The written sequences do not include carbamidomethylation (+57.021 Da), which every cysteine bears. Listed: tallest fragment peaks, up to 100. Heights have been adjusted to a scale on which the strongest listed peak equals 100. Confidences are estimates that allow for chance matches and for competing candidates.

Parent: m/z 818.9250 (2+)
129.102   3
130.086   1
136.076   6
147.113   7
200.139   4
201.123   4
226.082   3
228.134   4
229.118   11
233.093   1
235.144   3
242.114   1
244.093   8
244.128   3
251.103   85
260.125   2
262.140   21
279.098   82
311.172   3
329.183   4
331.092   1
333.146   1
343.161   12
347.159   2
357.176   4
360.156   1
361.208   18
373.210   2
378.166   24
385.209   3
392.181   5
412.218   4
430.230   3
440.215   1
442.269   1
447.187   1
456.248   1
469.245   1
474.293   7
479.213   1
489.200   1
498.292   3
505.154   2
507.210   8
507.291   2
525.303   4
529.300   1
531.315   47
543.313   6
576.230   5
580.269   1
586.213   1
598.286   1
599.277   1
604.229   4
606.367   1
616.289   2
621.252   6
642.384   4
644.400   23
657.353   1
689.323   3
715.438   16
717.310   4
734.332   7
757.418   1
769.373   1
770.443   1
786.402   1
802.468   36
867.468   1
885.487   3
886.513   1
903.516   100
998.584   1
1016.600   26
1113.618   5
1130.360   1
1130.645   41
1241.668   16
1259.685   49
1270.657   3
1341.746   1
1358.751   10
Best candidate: DYVENITSAIGLVDK (confidence 99%)
Elemental formula: C72H117N17O26 | Precursor mass error: -0.1 ppm | Matched intensity: 91% | Bonds covered: 13 of 14 | Protein's organism: Trichoplusia ni
Matched peaks: y1-H2O (129.102), y1-NH3 (130.086), immonium Y (136.076), y1 (147.113), internal-NI-CO (200.139), internal-VE-CO (201.123), internal-EN-H2O (226.082), internal-NI (228.134), internal-VE (229.118), internal-TSA-H2O (242.114), internal-EN (244.093), y2-H2O (244.128), a2 (251.103), internal-TSA (260.125), y2 (262.140), b2 (279.098), internal-NIT-H2O (311.172), internal-NIT (329.183), internal-VEN (343.161), internal-ENI (357.176), b3-H2O (360.156), y3 (361.208), internal-ITSA (373.210), b3 (378.166), internal-GLVD (385.209), internal-YVE (392.181), internal-VENI (456.248), y4 (474.293), a4 (479.213), b4-H2O (489.200), b4 (507.210), y5 (531.315), b5-NH3 (604.229), b5 (621.252), y6 (644.400), y7 (715.438), b6-NH3 (717.310), b6 (734.332), y8 (802.468), y9 (903.516), y10-H2O (998.584), y10 (1016.600), y11-NH3 (1113.618), y11 (1130.645), y12-H2O (1241.668), y12 (1259.685), y13 (1358.751)

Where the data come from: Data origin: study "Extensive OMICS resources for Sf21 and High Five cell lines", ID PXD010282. Species listed for the study: Spodoptera frugiperda and Trichoplusia ni. Sample conditions: strain: High Five; material: cells; extract: tryptic peptides, high pH reversed-phase prefractionated; method: MaxQuant Andromeda peak list, HCD FTMS. The enzyme used for digestion was trypsin. Fragment m/z values are singly charged equivalents where a charge could be assigned, and as recorded otherwise.